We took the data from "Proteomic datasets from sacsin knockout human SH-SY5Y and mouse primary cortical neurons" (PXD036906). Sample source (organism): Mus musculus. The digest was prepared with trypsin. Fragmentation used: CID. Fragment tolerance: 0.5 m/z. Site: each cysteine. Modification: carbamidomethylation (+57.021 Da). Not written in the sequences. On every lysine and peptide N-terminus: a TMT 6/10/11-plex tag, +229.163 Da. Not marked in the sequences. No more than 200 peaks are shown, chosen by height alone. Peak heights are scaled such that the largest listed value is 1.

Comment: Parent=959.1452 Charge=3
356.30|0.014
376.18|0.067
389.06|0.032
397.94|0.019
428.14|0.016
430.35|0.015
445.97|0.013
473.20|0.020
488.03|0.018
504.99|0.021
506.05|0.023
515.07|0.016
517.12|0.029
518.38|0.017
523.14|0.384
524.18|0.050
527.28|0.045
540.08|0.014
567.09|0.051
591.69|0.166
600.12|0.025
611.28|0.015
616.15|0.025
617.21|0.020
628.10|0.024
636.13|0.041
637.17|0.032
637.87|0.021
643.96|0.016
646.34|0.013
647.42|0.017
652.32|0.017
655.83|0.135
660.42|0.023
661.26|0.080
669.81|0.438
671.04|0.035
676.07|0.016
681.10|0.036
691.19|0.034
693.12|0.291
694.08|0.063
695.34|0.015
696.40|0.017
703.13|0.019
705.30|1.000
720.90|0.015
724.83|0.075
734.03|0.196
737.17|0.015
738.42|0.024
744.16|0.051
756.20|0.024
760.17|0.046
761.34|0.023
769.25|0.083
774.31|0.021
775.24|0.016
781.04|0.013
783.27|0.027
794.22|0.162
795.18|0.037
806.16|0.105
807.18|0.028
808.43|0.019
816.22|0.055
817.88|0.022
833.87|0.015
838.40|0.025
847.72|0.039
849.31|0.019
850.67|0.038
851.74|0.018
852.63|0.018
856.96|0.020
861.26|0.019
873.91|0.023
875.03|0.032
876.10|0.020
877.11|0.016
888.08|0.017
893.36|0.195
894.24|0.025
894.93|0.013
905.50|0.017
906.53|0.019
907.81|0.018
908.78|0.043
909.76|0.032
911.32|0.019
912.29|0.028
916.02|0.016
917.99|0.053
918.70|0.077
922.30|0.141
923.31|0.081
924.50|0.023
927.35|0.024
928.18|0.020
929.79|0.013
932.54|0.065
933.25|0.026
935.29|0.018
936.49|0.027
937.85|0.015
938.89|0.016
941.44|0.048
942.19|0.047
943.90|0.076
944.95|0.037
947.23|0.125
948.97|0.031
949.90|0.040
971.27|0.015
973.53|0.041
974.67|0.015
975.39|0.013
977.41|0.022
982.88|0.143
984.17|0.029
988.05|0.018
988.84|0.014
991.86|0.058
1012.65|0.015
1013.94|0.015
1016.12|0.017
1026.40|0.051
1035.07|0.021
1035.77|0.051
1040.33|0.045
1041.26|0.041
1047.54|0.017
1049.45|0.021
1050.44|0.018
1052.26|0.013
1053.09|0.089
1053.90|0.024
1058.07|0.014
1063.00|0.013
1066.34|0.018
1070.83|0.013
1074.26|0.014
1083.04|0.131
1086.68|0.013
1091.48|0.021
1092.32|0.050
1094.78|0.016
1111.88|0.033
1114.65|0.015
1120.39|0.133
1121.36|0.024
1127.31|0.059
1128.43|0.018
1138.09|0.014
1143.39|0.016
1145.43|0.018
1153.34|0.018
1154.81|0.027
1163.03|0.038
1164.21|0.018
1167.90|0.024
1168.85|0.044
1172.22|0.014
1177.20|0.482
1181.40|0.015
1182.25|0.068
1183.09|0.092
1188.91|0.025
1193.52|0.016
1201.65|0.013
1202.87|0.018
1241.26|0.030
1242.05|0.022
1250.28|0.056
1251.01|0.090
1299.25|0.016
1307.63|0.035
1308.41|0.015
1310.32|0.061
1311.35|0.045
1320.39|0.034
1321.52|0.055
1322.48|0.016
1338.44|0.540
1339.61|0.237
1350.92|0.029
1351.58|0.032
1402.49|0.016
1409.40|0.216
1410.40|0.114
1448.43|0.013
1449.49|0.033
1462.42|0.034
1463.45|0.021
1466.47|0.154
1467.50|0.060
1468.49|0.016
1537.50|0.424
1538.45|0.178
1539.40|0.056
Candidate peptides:
1. SSYGGIQMEQVQPNSFSLGIFNSR (confidence 99%)
PTMs: only the fixed ones
Elemental formula: C123[13C]4H196N33[15N]O40S
Monoisotopic mass: 2874.4173 Da
Precursor error: -1.2 ppm
Precursor neutral mass: 2874.414 Da
Peak labels: y4 = 523.14 | y5 = 636.13 | y6 = 693.12 | y7 = 806.16 | y8 = 893.36 | y9 = 1040.33 | y10 = 1127.31 | y12 = 1338.44 | y12²⁺ = 669.81 | y13 = 1466.47 | y13²⁺ = 734.03 | y14²⁺ = 783.27 | y21²⁺ = 1154.81 | b3 = 567.09 | b5 = 681.10 | b6 = 794.22 | b7 = 922.30 | b9 = 1182.25 | b9²⁺ = 591.69 | b10 = 1310.32 | b10²⁺ = 655.83 | b11 = 1409.40 | b11²⁺ = 705.30 | b12 = 1537.50 | b12²⁺ = 769.25 | b19²⁺ = 1120.39 | b20²⁺ = 1177.20 | b21²⁺ = 1251.01 | y4-H2O = 504.99 | y4-NH3 = 506.05 | b16-H2O²⁺ = 982.88 | b18-H2O²⁺ = 1083.04 | y4 13C = 524.18 | y6 13C = 694.08 | b6 13C = 795.18 | y7 13C = 807.18 | b7 13C = 923.31 | y10 13C = 1128.43 | b10 13C = 1311.35 | y12 13C = 1339.61 | b11 13C = 1410.40 | y13 13C = 1467.50 | b12 13C = 1538.45